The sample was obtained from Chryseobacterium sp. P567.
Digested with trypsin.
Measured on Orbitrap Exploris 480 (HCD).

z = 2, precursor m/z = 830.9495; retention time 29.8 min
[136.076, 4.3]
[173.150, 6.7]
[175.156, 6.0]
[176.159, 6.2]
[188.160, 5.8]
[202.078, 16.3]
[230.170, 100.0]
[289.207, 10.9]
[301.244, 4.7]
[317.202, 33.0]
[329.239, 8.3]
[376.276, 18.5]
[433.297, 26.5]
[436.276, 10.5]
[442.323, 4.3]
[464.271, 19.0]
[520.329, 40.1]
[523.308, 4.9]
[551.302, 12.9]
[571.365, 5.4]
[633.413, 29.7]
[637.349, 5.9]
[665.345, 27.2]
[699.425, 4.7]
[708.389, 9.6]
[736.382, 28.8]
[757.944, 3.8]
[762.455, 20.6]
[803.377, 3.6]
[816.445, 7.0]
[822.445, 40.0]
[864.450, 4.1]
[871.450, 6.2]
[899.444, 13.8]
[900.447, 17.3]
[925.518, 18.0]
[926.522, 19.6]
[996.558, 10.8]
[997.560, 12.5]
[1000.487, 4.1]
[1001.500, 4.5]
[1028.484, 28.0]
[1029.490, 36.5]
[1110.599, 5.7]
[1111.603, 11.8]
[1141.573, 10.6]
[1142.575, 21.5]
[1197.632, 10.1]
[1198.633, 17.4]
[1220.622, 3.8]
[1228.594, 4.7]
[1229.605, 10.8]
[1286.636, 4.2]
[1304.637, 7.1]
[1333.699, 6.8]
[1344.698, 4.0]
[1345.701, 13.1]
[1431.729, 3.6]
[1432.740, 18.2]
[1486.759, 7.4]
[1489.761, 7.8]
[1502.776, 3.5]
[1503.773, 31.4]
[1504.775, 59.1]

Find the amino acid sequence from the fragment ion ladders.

Precursor m/z = 830.9495, charge = 2+, neutral mass = 1659.884 Da.

Stepping through the y ions from the C-terminus, beginning from water plus a proton (19.018):
y1 376.276: +357.258 = K(+229.16)
y2 433.297: +57.021 = G
y3 520.329: +87.032 = S
y4 633.413: +113.084 = L/I
y5 762.455: +129.042 = E
y6 925.518: +163.063 = Y
y7 996.558: +71.040 = A
y8 1110.599: +114.041 = N
y9 1197.632: +87.033 = S
y10 1344.698: +147.066 = F
From the final y ion to the full peptide (MH+): 316.19 = S with the terminal +229.16

Beginning at a proton (1.007), read the b ions from the N-terminus:
b1 317.202: +316.195 = S with the terminal +229.16
b2 464.271: +147.069 = F
b3 551.302: +87.031 = S
b4 665.345: +114.043 = N
b5 736.382: +71.037 = A
b6 899.444: +163.062 = Y
b7 1028.484: +129.040 = E
b8 1141.573: +113.089 = L/I
b9 1228.594: +87.021 = S
How far from the last b ion to MH+ minus water? 414.29 = a gap that may be G + K(+229.16) (this step gives no order)

The peptide that matches is (tmt)-SFSNAYELSGK(tmt), with a calculated mass of 1659.887 Da. Note that the steps do not separate L from I.

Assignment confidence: 99%
Fragment ions: 136.076 -> Y immonium, 230.170 -> whole tag, 289.207 -> a1, 317.202 -> b1, 376.276 -> y1, 433.297 -> y2, 436.276 -> a2, 464.271 -> b2, 520.329 -> y3, 523.308 -> a3, 551.302 -> b3, 633.413 -> y4, 637.349 -> a4, 665.345 -> b4, 708.389 -> a5, 736.382 -> b5, 762.455 -> y5, 822.445 -> parent-NH3(2+), 871.450 -> a6, 899.444 -> b6, 925.518 -> y6, 926.522 -> y6+i, 996.558 -> y7, 997.560 -> y7+i, 1000.487 -> a7, 1028.484 -> b7, 1110.599 -> y8, 1141.573 -> b8, 1197.632 -> y9, 1228.594 -> b9, 1344.698 -> y10